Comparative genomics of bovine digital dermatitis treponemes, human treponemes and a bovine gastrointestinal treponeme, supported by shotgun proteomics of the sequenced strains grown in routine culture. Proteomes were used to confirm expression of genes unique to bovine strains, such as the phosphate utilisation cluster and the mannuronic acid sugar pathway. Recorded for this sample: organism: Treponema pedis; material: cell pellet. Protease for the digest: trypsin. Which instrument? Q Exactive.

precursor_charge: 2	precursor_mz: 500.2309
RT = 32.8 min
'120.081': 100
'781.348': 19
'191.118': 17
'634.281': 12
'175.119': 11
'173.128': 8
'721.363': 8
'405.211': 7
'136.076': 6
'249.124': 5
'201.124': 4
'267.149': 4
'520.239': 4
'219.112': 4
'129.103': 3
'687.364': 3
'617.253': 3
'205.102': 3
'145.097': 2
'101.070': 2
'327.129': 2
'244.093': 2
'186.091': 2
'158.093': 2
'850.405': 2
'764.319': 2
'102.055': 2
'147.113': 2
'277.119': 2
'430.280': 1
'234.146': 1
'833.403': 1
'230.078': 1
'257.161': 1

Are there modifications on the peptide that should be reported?
Nope.

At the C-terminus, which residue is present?
Arginine (R).

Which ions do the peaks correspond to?
y1 +R = 175.119; y3 +TE = 405.211; y4 +D = 520.239; y5 +N = 634.281; y6 +F = 781.348; b2 +AF = 219.112; y1-17 = 158.093; y5-17 = 617.253; y6-17 = 764.319; a2 = 191.118; internal ND = 230.078; Imm-E = 102.055; Imm-F = 120.081

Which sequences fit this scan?
AFFNDTER
P(correct): 99%

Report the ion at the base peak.
The peak at m/z 120.081 is Imm-F: the immonium ion of phenylalanine.

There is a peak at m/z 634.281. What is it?
m/z 634.281 corresponds to y5, i.e. the last 5 residues (NDTER), charge 1+.

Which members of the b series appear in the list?
b2.